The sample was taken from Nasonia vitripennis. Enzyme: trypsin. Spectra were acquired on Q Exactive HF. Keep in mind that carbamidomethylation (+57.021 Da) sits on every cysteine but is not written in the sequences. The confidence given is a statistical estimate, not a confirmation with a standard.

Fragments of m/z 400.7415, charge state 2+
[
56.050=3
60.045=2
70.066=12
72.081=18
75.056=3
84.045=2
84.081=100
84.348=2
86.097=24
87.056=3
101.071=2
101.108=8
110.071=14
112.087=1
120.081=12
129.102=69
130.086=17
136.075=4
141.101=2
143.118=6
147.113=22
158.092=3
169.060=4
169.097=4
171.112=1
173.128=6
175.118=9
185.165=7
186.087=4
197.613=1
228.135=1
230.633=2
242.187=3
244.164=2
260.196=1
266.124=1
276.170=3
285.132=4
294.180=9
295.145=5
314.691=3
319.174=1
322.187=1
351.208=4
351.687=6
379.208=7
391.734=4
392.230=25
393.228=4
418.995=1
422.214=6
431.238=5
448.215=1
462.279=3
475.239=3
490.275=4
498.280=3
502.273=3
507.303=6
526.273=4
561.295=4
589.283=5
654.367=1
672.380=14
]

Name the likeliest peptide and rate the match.
KGLAHFK
Conf.: 99%

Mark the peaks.
84.081 imm(K-NH3) | 129.102 y(1)-H2O | 392.230 p-NH3++ | 86.097 imm(L/I) | 147.113 y(1) | 130.086 y(1)-NH3 | 110.071 imm(H) | 672.380 y(6) | 120.081 imm(F) | 294.180 y(2) | 101.108 a(1) | 379.208 internal GLAH | 507.303 b(5) | 431.238 y(3) | 169.097 b(2)-NH3 | 490.275 b(5)-NH3 | 391.734 p-H2O++ | 502.273 y(4) | 276.170 y(2)-H2O | 654.367 b(6) | 319.174 b(6)-NH3++ | 322.187 internal LAH

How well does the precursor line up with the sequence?
The theoretical value, m/z 400.7425, yields a relative error of -2.5 ppm.

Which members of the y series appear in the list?
y1, y2, y3, y4 and y6.